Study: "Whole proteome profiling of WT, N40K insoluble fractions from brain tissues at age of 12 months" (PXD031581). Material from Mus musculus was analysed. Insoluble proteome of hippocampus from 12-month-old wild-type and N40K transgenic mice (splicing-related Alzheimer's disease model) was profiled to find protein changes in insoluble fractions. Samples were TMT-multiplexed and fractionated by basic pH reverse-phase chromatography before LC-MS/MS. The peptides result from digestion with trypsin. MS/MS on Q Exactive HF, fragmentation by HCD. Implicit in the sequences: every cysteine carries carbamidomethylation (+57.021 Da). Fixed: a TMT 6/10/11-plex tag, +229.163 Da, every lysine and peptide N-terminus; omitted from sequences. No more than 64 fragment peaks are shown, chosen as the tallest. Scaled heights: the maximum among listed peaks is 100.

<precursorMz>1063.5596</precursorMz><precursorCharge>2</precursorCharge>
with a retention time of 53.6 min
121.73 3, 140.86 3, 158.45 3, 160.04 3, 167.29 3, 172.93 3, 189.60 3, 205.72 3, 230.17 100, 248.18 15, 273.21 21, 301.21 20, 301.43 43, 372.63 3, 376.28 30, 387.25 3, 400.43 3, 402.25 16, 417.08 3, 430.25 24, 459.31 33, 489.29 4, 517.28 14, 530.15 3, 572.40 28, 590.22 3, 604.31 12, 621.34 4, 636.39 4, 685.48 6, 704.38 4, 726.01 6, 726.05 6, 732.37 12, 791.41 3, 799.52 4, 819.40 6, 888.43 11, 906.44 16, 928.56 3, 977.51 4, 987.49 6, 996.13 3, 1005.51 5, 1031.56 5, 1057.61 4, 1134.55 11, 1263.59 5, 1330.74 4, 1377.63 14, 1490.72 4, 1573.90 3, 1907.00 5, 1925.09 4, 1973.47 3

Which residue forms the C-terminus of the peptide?
K = lysine.

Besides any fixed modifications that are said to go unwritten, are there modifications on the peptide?
Yes, it bears oxidation on M14.

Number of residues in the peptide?
15 amino acid residues.

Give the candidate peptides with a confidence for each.
AESSQSSVEENLLM(ox)K (0.99)

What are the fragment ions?
376.28 = y1+ | 636.39 = y3+ | 301.21 = b1+ | 430.25 = b2+ | 517.28 = b3+ | 604.31 = b4+ | 732.37 = b5+ | 819.40 = b6+ | 906.44 = b7+ | 1005.51 = b8+ | 1134.55 = b9+ | 1263.59 = b10+ | 1377.63 = b11+ | 1490.72 = b12+ | 459.31 = y2-CH4SO+ | 572.40 = y3-CH4SO+ | 685.48 = y4-CH4SO+ | 799.52 = y5-CH4SO+ | 928.56 = y6-CH4SO+ | 1057.61 = y7-CH4SO+ | 1330.74 = y10-CH4SO+ | 888.43 = b7-H2O+ | 987.49 = b8-H2O+ | 273.21 = a1+ | 402.25 = a2+ | 489.29 = a3+ | 704.38 = a5+ | 791.41 = a6+ | 977.51 = a8+ | 1031.56 = p-CH4SO++ | 230.17 = intact tag

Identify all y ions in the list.
y1 and y3.